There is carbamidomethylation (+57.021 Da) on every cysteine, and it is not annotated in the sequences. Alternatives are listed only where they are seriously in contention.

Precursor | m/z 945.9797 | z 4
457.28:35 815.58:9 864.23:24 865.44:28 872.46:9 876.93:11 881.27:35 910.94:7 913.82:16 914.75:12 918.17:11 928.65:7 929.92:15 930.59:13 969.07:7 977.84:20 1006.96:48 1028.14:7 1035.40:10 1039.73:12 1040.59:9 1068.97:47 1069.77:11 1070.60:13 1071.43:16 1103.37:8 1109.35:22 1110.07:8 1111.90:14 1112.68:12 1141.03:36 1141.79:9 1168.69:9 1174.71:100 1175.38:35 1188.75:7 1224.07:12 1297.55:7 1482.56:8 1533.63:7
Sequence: LFTSESVTEGHPDKIADQVSDAILDAILKDDPNAR [99%]
PTMs: none; Molecular formula: C163H262N44O59; Mass error: +1.1 ppm; Explained intensity: 69%; Cleavages seen: 19 of 34; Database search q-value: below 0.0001; Source protein: S-adenosylmethionine synthase (metK, A6QHX0); Residues: 7-41; Species: Staphylococcus aureus
Peak annotations:
457.28 35 y4
815.58 9 y7
864.23 24 y16^2
865.44 28 b8
872.46 9 n/a
876.93 11 n/a
881.27 35 n/a
910.94 7 y25^3
913.82 16 y17^2
914.75 12 n/a
918.17 11 n/a
928.65 7 y8
929.92 15 y26^3
930.59 13 n/a
969.07 7 n/a
977.84 20 y18^2
1006.96 48 y28^3
1028.14 7 b19^2
1035.40 10 y19^2
1039.73 12 y29^3
1040.59 9 n/a
1068.97 47 y30^3
1069.77 11 n/a
1070.60 13 y20^2
1071.43 16 b20^2
1103.37 8 n/a
1109.35 22 b31^3
1110.07 8 n/a
1111.90 14 y31^3
1112.68 12 n/a
1141.03 36 y32^3
1141.79 9 n/a
1168.69 9 n/a
1174.71 100 y33^3
1175.38 35 n/a
1188.75 7 b11
1224.07 12 n/a
1297.55 7 y24^2
1482.56 8 n/a
1533.63 7 n/a

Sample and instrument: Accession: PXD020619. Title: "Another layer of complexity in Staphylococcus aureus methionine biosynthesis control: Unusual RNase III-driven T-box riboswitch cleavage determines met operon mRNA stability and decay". organism=Staphylococcus aureus subsp. aureus str. Newman. The digesting enzyme was trypsin. Fragmented by CID. Fragment tolerance: 0.5 m/z.